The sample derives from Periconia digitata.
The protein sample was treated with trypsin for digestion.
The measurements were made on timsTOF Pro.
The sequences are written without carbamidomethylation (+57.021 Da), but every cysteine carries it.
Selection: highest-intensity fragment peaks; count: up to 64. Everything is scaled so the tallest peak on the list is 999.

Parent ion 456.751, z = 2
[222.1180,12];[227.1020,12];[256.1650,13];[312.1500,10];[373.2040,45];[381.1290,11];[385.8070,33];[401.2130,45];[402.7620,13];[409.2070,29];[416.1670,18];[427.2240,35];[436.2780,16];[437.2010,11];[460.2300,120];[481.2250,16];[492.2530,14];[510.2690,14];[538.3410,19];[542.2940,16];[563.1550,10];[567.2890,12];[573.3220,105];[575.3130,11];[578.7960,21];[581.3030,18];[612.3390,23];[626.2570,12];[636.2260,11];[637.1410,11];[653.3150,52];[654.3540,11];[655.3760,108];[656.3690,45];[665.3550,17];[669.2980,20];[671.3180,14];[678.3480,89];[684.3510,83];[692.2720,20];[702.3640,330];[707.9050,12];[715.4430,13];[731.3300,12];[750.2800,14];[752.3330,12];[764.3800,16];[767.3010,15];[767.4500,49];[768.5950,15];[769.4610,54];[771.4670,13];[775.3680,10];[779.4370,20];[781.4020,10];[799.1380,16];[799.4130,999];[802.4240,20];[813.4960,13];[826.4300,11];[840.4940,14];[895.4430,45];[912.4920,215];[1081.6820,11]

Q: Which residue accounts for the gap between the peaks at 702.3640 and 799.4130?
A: The peaks are 97.0490 apart, matching proline (P) with residue mass 97.0528.

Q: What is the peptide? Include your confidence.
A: LPELSPEK (prob. 90%)

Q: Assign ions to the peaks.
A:
799.41: y7
702.36: y6
573.32: y5
684.35: y6-18
653.32: int. PELSPE
373.20: y3
227.10: int. PE
781.40: y7-18

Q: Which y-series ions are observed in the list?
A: y3, y5, y6 and y7.

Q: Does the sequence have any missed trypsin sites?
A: Count: 0.